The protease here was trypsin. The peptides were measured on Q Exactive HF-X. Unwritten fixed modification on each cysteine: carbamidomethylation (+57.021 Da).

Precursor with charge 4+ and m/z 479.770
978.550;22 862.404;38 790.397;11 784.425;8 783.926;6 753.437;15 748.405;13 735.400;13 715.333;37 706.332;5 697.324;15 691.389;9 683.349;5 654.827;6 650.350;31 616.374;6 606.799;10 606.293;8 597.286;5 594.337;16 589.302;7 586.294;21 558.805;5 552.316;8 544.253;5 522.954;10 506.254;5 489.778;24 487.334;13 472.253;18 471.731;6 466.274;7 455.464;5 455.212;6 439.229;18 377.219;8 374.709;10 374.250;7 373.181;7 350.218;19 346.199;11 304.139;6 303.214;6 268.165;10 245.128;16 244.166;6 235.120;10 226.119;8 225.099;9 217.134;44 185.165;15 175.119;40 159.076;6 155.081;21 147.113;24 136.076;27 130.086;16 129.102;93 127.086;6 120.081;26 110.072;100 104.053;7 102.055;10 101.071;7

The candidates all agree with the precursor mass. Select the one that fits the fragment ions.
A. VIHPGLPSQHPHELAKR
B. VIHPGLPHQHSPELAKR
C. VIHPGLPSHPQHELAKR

VIHPGLPSHPQHELAKR (C). Number of matched b and y ions: 12 for A, 11 for B and 14 for C.

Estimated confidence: 0.99
Fragment matches: {"imm. H": 110.072, "y1": 175.119, "y11 2+": 650.350, "y8 2+": 489.778, "y8": 978.550, "b3": 350.218, "y6": 753.437, "a2": 185.165, "y4": 487.334, "y13 2+": 735.400, "y14 3+": 522.954, "int(PGL)": 268.165, "imm. E": 102.055, "y14 2+ isotope": 784.425, "y6 2+": 377.219, "y3": 374.250, "imm. Q": 101.071, "y5": 616.374, "y14 2+": 783.926, "y2": 303.214}
Likely co-fragmented peptide: KVGSFGDGPGAYKR [z=3] - y3 466.274, y5 594.337, y6 691.389, y7 748.405